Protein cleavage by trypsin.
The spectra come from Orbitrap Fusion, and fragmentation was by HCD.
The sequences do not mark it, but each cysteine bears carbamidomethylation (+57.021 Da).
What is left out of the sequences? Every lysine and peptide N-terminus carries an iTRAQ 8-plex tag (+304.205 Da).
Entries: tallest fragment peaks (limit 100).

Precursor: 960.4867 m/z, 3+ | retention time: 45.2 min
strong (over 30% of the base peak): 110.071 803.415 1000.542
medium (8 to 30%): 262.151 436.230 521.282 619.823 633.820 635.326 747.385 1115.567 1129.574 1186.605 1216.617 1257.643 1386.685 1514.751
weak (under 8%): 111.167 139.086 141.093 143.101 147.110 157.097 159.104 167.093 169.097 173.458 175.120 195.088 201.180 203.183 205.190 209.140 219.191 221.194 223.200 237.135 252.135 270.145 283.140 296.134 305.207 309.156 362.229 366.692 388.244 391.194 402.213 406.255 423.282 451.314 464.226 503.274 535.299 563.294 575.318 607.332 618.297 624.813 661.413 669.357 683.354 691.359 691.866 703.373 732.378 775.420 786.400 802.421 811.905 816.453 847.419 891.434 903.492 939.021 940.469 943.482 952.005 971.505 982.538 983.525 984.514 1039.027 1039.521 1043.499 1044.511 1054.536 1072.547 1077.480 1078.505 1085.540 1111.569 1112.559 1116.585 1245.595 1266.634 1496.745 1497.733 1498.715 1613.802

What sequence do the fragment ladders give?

A neutral mass of 2878.438 Da follows from the precursor at m/z 960.4867 with charge 3+.

y ladder, starting at 19.018 for water plus a proton, read from the C-terminus:
y1 175.120: +156.102 = R
y2 262.151: +87.031 = S
y3 391.194: +129.043 = E
y5 575.318: +184.124 = a gap that may be A + L/I (this step gives no order)
y6 703.373: +128.055 = Q
y7 816.453: +113.080 = L/I
y8 903.492: +87.039 = S
y9 1000.542: +97.050 = P
y10 1115.567: +115.025 = D
y11 1186.605: +71.038 = A
y12 1257.643: +71.038 = A
y13 1386.685: +129.042 = E
y14 1514.751: +128.066 = Q
y15 1613.802: +99.051 = V
Delta (MH+ - last y): 1265.64 = a stretch of undetermined residues

b ions in order from the N-terminus, measured from a proton (1.007):
b1 406.255: +405.248 = T with the terminal +304.21
b2 521.282: +115.027 = D
b3 635.326: +114.044 = N
b4 732.378: +97.052 = P
b5 803.415: +71.037 = A
b7 971.505: +168.090 = a gap that may be A + P (this step gives no order)
b8 1072.547: +101.042 = T
b9 1129.574: +57.027 = G
b10 1266.634: +137.060 = H

Result: TDNPA<168.090>TGHVQEAADPSLQ<184.124>ESR, incomplete where a mass is shown. Any L could be I.

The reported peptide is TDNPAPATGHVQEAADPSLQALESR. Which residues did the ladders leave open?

168.090 = PA (calculated 168.090)
184.124 = AL (calculated 184.121)
Peptide mass: 2878.436 Da (calculated).

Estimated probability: 0.99
Ion assignments: 175.120 [y_1 +R] | 262.151 [y_2 +S] | 391.194 [y_3 +E] | 575.318 [y_5 +AL] | 703.373 [y_6 +Q] | 816.453 [y_7 +L] | 903.492 [y_8 +S] | 1000.542 [y_9 +P] | 1115.567 [y_10 +D] | 1186.605 [y_11 +A] | 1257.643 [y_12 +A] | 1386.685 [y_13 +E] | 1514.751 [y_14 +Q] | 1613.802 [y_15 +V] | 1039.027 [y_20^2] | 406.255 [b_1 +T] | 521.282 [b_2 +D] | 635.326 [b_3 +N] | 732.378 [b_4 +P] | 803.415 [b_5 +A] | 971.505 [b_7 +PA] | 1072.547 [b_8 +T] | 1129.574 [b_9 +G] | 1266.634 [b_10 +H] | 633.820 [b_10^2] | 683.354 [b_11^2 +V] | 747.385 [b_12^2 +Q] | 811.905 [b_13^2 +E] | 847.419 [b_14^2 +A] | 940.469 [b_16^2 +AD] | 982.538 [y_9-18] | 983.525 [y_9-17] | 1496.745 [y_14-18] | 1497.733 [y_14-17] | 503.274 [b_2-18] | 618.297 [b_3-17] | 786.400 [b_5-17] | 1054.536 [b_8-18] | 1111.569 [b_9-18] | 1112.559 [b_9-17] | 624.813 [b_10-18^2] | 607.332 [a_3] | 775.420 [a_5] | 167.093 [int(GH-28)] | 169.097 [int(PA)] | 195.088 [int(GH)] | 209.140 [int(HV-28)] | 237.135 [int(HV)] | 252.135 [int(PAT-18)] | 270.145 [int(PAT)] | 283.140 [int(NPA)] | 296.134 [int(TGH)] | 464.226 [int(PATGH)] | 563.294 [int(PATGHV)] | 110.071 [H immonium] | 1039.521 [y_20^2 13C]